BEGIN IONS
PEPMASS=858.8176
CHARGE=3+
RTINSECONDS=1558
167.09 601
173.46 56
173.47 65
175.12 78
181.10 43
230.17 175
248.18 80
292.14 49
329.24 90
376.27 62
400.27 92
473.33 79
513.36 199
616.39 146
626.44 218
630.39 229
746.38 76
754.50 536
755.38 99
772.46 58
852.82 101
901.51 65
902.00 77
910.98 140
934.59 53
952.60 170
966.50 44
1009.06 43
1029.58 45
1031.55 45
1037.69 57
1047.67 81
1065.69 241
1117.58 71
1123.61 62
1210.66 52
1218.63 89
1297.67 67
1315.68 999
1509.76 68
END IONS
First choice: (tmt)-VAILQPTLH(cam)PTSEELTIGNVR
Match confidence: 0.90
Other candidates: none
Modifications: a TMT 6/10/11-plex tag on the N-terminus and carbamidomethylation on H9
Molecular formula: C111[13C]4H193N30[15N]O35
Theoretical neutral mass: 2573.4380 Da
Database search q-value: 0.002
Source protein: Small COPII coat GTPase SAR1 (CTHT_0024190, G0S5B2)
Residues: 45-65
Organism: Chaetomium thermophilum
Interpreted peaks: 1315.68 (y12) | 754.50 (b5) | 1065.69 (b8) | 630.39 (b9 2+) | 626.44 (b4) | 513.36 (b3) | 230.17 (tag ion) | 952.60 (b7) | 910.98 (y16 2+) | 852.82 (prec-H2O 3+) | 755.38 (y13 2+) | 400.27 (b2) | 329.24 (b1) | 1218.63 (y11) | 1047.67 (b8-H2O) | 175.12 (y1) | 902.00 (b14 2+) | 746.38 (y13-H2O 2+) | 1117.58 (y10) | 1509.76 (y13) | 1297.67 (y12-H2O) | 901.51 (y8) | 1123.61 (y20 2+) | 772.46 (y7) | 1037.69 (a8) | 934.59 (b7-H2O) | 292.14 (H(cam)P internal) | 1031.55 (y18 2+) | 966.50 (y17-NH3 2+) | 1009.06 (b16 2+)

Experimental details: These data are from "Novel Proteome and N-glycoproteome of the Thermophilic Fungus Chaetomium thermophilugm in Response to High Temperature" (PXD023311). The sample under study is from Thermochaetoides thermophila. The sample: strain: CGMCC 3.17990; material: mycelium; medium: CCM medium; time: 3 days growth; temperature: 30, 50 and 55 °C mixed in one TMT set; fraction: 11. Proteins were subjected to digestion with trypsin. Instrument: Q Exactive Plus (fragmentation by HCD).